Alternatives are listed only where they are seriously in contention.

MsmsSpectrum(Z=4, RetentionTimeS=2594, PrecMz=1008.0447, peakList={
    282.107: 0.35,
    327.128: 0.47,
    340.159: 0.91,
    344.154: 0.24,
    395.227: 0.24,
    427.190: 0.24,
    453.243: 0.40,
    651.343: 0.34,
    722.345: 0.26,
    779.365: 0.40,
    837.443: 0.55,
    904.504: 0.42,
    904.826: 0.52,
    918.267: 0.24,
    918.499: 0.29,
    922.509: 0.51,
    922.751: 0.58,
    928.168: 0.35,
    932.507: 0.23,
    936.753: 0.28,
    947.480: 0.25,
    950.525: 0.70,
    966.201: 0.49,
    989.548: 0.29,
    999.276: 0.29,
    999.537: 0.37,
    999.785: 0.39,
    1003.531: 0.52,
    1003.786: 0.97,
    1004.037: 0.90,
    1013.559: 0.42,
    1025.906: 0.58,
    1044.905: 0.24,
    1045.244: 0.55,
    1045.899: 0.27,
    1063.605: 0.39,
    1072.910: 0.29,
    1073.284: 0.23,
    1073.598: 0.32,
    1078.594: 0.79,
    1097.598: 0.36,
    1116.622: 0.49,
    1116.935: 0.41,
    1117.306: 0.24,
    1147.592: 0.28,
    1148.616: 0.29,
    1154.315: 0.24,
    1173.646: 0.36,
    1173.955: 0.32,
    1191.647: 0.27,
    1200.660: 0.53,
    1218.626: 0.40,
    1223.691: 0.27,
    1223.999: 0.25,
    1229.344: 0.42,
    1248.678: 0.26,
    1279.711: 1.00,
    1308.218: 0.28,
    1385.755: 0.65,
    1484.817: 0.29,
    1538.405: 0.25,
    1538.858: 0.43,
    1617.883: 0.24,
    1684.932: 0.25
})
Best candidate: none found
Observed mass: 4028.150 Da

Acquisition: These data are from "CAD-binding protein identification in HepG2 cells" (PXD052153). Source organism: Homo sapiens. Sample details: strain: HepG2; material: cell lysate; genotype: stable expression of FLAG-tagged CAD; treatment: pull-down with bait FLAG-CAD; extract: anti-FLAG M2 affinity purification, on-bead tryptic digest. Peptides were generated by digestion with trypsin. The instrument was Q Exactive, and the fragmentation method was HCD.